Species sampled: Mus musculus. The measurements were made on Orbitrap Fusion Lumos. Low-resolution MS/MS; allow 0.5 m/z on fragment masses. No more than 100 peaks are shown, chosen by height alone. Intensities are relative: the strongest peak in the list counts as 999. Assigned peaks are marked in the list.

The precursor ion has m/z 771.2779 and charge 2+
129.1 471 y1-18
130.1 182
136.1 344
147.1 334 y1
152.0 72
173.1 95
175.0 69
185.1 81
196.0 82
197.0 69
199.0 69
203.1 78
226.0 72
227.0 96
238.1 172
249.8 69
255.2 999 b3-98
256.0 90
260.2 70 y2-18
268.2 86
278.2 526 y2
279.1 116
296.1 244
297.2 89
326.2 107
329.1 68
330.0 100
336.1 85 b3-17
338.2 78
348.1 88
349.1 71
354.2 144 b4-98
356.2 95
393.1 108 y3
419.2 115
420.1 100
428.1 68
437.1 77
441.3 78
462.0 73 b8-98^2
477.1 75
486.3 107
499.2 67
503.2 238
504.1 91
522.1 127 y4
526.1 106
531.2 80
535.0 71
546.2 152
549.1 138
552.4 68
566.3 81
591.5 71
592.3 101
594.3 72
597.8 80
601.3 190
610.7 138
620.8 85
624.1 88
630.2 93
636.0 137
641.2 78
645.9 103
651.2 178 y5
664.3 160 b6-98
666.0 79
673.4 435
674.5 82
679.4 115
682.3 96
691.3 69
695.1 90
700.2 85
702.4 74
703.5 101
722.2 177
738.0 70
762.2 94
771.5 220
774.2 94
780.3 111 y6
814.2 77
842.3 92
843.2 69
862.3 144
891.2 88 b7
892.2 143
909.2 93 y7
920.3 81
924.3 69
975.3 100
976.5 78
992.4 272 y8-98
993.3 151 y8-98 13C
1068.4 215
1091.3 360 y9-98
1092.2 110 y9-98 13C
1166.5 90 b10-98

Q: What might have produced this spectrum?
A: S[Phospho]GKVT[Phospho]EEEEDMK (prob. 99%)